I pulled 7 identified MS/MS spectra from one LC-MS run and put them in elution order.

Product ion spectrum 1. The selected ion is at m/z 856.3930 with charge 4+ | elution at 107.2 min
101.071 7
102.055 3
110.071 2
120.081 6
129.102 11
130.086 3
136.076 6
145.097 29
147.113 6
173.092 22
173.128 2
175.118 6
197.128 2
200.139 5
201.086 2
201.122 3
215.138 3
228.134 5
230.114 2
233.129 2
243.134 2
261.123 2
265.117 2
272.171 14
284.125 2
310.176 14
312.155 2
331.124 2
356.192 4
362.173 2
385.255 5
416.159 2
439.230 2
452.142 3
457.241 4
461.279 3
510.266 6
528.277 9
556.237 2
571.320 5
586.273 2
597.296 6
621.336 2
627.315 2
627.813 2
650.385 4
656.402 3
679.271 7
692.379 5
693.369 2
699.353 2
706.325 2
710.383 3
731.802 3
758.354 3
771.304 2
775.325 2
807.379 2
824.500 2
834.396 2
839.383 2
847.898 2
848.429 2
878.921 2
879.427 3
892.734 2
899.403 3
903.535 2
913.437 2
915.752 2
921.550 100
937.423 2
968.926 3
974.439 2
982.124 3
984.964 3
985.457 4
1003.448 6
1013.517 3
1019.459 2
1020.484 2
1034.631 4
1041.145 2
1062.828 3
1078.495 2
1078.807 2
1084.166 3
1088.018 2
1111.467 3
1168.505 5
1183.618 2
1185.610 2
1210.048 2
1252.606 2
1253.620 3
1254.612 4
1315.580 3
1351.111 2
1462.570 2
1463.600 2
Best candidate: TAELSLDQFHDKTPYTIM(ox)FGPDKC(cam)GEDYK (secure, 99%)
Ions assigned: imm Q at 101.071; imm E at 102.055; imm H at 110.071; imm F at 120.081; y1-18 at 129.102; y1-17 at 130.086; imm Y at 136.076; a2 at 145.097; y1 at 147.113; b2 at 173.092; b3-18 at 284.125; y2 at 310.176; internal TPY at 362.173; y9^2+ at 556.237; y12^2+ at 731.802; y6 at 771.304; y7 at 899.403; y16^2+ at 968.926; y24^3+ at 974.439; y25^3+ at 1003.448; y17^2+ at 1019.459; y26^3+ at 1041.145; y27^3+ at 1084.166; y9 at 1111.467; y10 at 1168.505; y11 at 1315.580; y12 at 1462.570

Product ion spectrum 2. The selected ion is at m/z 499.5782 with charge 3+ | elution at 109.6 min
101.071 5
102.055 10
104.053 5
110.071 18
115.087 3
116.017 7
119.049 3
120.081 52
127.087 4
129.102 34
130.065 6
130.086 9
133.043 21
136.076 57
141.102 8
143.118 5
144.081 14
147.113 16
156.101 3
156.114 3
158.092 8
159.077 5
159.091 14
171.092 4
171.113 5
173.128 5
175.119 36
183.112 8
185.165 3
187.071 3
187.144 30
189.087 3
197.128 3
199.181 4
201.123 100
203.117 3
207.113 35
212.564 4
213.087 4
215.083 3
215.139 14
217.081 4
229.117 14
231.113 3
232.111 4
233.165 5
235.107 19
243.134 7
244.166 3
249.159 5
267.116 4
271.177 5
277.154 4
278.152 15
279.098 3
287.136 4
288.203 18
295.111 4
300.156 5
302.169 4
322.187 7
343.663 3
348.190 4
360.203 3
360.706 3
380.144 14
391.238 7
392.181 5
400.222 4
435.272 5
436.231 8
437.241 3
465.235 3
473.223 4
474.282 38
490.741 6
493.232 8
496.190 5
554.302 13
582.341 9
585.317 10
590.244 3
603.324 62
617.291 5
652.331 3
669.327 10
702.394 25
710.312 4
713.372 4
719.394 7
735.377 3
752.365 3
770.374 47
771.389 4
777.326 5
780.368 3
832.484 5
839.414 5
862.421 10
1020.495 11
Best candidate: AYLEGTC(cam)VEWLR (secure, 99%)
Ions assigned: imm E at 102.055; imm C(cam) at 133.043; imm Y at 136.076; y1-17 at 158.092; imm W at 159.091; y1 at 175.119; a2 at 207.113; b2 at 235.107; y2-17 at 271.177; y2 at 288.203; internal LEG at 300.156; y4^2+ at 302.169; b3 at 348.190; y3 at 474.282; y4-18 at 585.317; y4 at 603.324; b6-18 at 617.291; y5 at 702.394; b7-18 at 777.326; y6 at 862.421; y8 at 1020.495

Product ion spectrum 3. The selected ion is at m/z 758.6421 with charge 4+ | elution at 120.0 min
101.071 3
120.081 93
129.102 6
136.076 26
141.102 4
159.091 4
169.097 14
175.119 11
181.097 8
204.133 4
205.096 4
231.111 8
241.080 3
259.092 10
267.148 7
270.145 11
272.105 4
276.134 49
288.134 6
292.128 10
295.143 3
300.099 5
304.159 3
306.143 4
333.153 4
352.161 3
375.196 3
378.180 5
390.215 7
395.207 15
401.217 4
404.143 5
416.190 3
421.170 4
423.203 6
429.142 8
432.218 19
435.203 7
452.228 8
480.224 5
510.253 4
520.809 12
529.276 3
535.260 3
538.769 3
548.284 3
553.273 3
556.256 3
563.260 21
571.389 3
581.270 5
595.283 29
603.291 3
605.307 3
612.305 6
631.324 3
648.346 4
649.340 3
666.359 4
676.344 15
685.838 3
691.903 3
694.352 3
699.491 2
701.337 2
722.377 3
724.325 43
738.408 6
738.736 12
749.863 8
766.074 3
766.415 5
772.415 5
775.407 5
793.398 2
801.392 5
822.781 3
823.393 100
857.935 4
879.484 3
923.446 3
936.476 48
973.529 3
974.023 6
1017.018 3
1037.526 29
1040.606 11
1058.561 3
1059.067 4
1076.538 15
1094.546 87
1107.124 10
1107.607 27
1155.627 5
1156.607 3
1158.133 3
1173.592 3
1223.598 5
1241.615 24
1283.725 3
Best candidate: EEYQPATPGLGMFVEVKDPEDKVILAR (probable, 90%)
Ions assigned: imm Q at 101.071; imm F at 120.081; imm Y at 136.076; y1 at 175.119; b2-18 at 241.080; b2 at 259.092; internal PAT at 270.145; b3-18 at 404.143; internal EYQ at 421.170; internal GMFV at 435.203; y9^2+ at 520.809; y5 at 571.389; internal PGLGMF at 603.291; y17^3+ at 649.340; y12^2+ at 691.903; y6 at 699.491; y20^3+ at 738.408; y20^3+ M+1 at 738.736; y15^2+ at 879.484; y17^2+ at 973.529; y9 at 1040.606; y19^2+ at 1058.561; y19^2+ M+1 at 1059.067; y20^2+ at 1107.124; y10 at 1155.627; y11 at 1283.725
Looks chimeric with: AGFFGTIVEYGAER [z=2] - b3 at 276.134; y2 at 304.159; y3 at 375.196; b4 at 423.203; y4 at 432.218; b5 at 480.224; b6 at 581.270; y5 at 595.283; b7 at 694.352; y6 at 724.325; y7 at 823.393; y8 at 936.476; y9 at 1037.526; y10 at 1094.546; y11 at 1241.615

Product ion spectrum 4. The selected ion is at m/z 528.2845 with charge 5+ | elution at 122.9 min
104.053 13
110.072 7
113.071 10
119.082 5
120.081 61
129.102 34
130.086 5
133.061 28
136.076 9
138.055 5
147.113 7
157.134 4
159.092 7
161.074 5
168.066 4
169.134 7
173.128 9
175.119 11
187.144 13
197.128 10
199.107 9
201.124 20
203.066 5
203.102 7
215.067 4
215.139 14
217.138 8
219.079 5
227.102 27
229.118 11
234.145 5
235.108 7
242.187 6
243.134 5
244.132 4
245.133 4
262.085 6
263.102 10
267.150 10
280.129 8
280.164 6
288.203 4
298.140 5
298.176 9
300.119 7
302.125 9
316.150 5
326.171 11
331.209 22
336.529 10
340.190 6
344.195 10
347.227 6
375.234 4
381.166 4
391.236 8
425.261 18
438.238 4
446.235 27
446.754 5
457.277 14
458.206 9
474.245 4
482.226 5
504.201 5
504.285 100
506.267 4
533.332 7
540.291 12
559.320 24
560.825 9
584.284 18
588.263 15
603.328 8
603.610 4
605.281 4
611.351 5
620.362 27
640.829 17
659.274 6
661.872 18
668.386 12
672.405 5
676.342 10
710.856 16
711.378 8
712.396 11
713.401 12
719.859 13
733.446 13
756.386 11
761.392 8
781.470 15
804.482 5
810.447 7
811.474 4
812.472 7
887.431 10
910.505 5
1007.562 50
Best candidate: LKGSAPSDMLDSLTTIPELKDHLR (secure, 99%)
Ions assigned: imm M at 104.053; imm H at 110.072; y1 at 175.119; b2 at 242.187; y2 at 288.203; internal LDS-18 at 298.140; internal PSD at 300.119; internal LDS at 316.150; y8^3+ at 336.529; internal KGSA at 344.195; y6^2+ at 391.236; y3 at 425.261; y7-18^2+ at 446.754; b5 at 457.277; y8^2+ at 504.285; y4 at 540.291; y9^2+ at 560.825; y10^2+ at 611.351; internal PSDMLD at 659.274; y11^2+ at 661.872; y5 at 668.386; b8 at 756.386; y6 at 781.470; y14-18^2+ at 810.447; b9 at 887.431; y7 at 910.505; y8 at 1007.562

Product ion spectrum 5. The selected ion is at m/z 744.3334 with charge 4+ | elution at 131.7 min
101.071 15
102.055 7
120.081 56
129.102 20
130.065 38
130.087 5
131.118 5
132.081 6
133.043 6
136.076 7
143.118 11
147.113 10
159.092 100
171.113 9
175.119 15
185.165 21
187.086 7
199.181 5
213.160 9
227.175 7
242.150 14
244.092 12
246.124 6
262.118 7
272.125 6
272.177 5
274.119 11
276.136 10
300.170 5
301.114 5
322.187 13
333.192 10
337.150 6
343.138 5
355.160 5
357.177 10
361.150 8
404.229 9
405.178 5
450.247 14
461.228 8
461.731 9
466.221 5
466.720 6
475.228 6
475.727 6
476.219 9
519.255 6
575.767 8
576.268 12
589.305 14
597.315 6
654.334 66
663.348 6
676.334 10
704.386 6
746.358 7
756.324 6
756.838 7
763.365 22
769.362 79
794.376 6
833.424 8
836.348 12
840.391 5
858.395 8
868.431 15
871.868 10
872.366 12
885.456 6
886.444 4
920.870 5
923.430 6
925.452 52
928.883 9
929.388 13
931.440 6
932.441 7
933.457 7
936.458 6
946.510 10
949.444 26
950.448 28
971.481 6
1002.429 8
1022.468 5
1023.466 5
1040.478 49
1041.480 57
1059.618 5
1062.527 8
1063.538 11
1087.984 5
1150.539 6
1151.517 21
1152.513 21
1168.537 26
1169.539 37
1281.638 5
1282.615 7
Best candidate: IVGDWTEGLFNAC(cam)GC(cam)DKQEFQDAWK (secure, 99%)
Ions assigned: imm Q at 101.071; imm E at 102.055; imm F at 120.081; y1-18 at 129.102; y1-17 at 130.087; imm C(cam) at 133.043; y1 at 147.113; imm W at 159.092; a2 at 185.165; b2 at 213.160; internal VGD at 272.125; y2 at 333.192; y3 at 404.229; internal QEF at 405.178; y4 at 519.255; b6-18 at 654.334; y12^2+ at 756.324; y6 at 794.376; y13^2+ at 836.348; b8-18 at 840.391; b8 at 858.395; y14^2+ at 871.868; y14^2+ M+1 at 872.366; y7 at 923.430; y15^2+ at 928.883; y15^2+ M+1 at 929.388; b9 at 971.481; y16^2+ at 1002.429

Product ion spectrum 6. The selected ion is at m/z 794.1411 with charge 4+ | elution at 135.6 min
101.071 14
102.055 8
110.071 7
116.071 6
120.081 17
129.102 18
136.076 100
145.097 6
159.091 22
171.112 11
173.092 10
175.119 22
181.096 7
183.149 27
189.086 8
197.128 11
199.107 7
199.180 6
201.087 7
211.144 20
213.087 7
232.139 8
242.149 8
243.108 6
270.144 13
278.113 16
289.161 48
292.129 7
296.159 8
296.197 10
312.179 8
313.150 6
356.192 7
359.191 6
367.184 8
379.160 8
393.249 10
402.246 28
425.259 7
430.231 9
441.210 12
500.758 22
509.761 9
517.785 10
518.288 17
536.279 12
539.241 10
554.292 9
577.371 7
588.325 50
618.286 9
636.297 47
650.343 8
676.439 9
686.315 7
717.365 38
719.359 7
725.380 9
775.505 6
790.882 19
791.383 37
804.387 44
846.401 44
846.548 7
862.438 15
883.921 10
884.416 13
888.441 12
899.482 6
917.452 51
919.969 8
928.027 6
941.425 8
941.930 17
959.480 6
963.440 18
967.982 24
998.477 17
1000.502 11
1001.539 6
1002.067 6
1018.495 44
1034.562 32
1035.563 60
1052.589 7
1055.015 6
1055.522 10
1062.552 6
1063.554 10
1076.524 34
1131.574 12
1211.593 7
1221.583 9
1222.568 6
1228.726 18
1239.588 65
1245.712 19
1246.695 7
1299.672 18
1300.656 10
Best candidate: KSDLFQEDLYPPTAGPDPALTAEEWLGGR (secure, 99%)
Ions assigned: imm Q at 101.071; imm E at 102.055; imm F at 120.081; imm Y at 136.076; internal TA-28 at 145.097; imm W at 159.091; internal LG at 171.112; internal TA at 173.092; y1 at 175.119; b2-17 at 199.107; internal AE at 201.087; internal PD at 213.087; y2 at 232.139; internal PTA at 270.144; y3 at 289.161; b5^2+ at 296.159; b3-18 at 313.150; y6^2+ at 359.191; y4 at 402.246; internal PTAGPD at 539.241; y5 at 588.325; y12^2+ at 650.343; y6 at 717.365; y7 at 846.401; y8 at 917.452; y19-17^2+ at 959.480; b8 at 963.440; y19^2+ at 967.982; y9 at 1018.495; b9 at 1076.524; y10 at 1131.574; a10 at 1211.593; b10-18 at 1221.583; b10-17 at 1222.568; b10 at 1239.588; y12 at 1299.672
Looks chimeric with: STVAALLQNLYQPTGGQLLLDGEPLTEYDHHYLHR [z=5] - b2 at 189.086; y2 at 312.179; y3 at 425.259; b5 at 430.231; y5 at 725.380; y6 at 862.438

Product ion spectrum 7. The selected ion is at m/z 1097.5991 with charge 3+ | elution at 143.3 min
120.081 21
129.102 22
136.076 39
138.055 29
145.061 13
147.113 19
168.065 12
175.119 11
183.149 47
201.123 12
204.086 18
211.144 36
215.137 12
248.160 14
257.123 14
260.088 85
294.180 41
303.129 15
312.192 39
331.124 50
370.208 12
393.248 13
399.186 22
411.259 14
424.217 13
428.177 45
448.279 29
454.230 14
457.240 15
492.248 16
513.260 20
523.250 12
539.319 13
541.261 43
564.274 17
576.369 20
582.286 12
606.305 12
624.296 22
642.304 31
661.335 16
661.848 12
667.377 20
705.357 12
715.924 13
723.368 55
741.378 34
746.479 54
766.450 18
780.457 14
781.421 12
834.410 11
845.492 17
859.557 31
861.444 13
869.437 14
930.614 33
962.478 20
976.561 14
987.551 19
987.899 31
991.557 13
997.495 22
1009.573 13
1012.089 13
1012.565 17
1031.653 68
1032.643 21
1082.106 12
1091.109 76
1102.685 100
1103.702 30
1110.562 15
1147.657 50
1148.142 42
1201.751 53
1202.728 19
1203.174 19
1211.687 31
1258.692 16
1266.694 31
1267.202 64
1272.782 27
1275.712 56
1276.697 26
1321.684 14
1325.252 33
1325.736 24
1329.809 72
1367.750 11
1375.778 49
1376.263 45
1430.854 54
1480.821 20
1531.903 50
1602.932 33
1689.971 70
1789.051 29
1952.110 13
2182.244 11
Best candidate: SGDAPITVQQLGTAYVSATTGAVATALGLKSLTK (secure, 99%)
Ions assigned: y1-18 at 129.102; imm Y at 136.076; b2 at 145.061; y1 at 147.113; internal PI-28 at 183.149; internal TV at 201.123; internal PI at 211.144; internal IT at 215.137; y2 at 248.160; internal QQ at 257.123; b3 at 260.088; internal PIT-18 at 294.180; a4 at 303.129; internal PIT at 312.192; b4 at 331.124; internal QQL at 370.208; internal PITV at 411.259; b5 at 428.177; y4 at 448.279; internal TVQQ at 457.240; b6-18 at 523.250; internal PITVQ at 539.319; b6 at 541.261; y5 at 576.369; b7-18 at 624.296; b7 at 642.304; internal PITVQQ at 667.377; y15^2+ at 715.924; b8-18 at 723.368; b8 at 741.378; y7 at 746.479; y16^2+ at 766.450; y18^2+ at 845.492; y8 at 859.557; b9 at 869.437; y9 at 930.614; y20^2+ at 976.561; b10 at 997.495; y21^2+ at 1012.089; y10 at 1031.653; y23-18^2+ at 1082.106; y23^2+ at 1091.109; y11 at 1102.685; b11 at 1110.562; y24^2+ at 1147.657; y12 at 1201.751; y25-17^2+ at 1203.174; y25^2+ at 1211.687; y26-18^2+ at 1266.694; y26-17^2+ at 1267.202; y13 at 1272.782; y26^2+ at 1275.712; b14-18 at 1321.684; y27^2+ at 1325.252; y14 at 1329.809; y28^2+ at 1375.778; y15 at 1430.854; y30^2+ at 1480.821; y16 at 1531.903; y17 at 1602.932; y18 at 1689.971; y19 at 1789.051; y20 at 1952.110

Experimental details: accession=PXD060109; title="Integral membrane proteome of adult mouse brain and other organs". Origin (species): Mus musculus. Digest: trypsin.